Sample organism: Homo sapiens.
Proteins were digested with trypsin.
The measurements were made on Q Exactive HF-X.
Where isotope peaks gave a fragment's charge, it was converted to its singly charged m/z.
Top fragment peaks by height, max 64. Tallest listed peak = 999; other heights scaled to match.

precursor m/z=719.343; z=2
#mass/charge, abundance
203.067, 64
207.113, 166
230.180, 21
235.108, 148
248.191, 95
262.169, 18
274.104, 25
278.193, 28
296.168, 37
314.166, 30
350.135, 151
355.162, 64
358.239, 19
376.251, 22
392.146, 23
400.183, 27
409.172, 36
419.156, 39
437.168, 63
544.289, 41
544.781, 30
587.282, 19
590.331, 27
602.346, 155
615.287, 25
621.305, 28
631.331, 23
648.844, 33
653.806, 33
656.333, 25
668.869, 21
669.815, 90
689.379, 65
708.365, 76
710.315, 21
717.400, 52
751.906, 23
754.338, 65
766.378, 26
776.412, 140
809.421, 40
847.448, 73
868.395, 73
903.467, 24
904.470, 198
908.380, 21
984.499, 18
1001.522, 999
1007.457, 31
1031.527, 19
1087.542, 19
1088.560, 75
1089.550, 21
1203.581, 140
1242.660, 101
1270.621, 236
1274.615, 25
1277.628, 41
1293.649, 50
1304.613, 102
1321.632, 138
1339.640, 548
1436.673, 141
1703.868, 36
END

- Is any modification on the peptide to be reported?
  Yes. Modification(s): a SILAC label on K14.

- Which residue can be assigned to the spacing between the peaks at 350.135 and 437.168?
  The residue matching the gap of 87.033 is serine (S), residue mass 87.032.

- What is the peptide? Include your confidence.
  YADSPGASSPEQPK(+4)
ID confidence: very strong

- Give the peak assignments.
  - 203.067: int. DS
- 207.113: a2
- 230.180: y2-H2O
- 235.108: b2
- 248.191: y2
- 274.104: int. ADS
- 350.135: b3
- 355.162: int. PEQ
- 358.239: y3-H2O
- 376.251: y3
- 400.183: int. PGASS
- 409.172: a4
- 419.156: b4-H2O
- 437.168: b4
- 544.781: y11++
- 602.346: y5
- 689.379: y6
- 776.412: y7
- 847.448: y8
- 904.470: y9
- 984.499: y10-NH3
- 1001.522: y10
- 1088.560: y11
- 1203.581: y12
- 1274.615: y13

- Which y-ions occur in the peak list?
  y2, y3, y5, y6, y7, y8, y9, y10, y11, y12 and y13.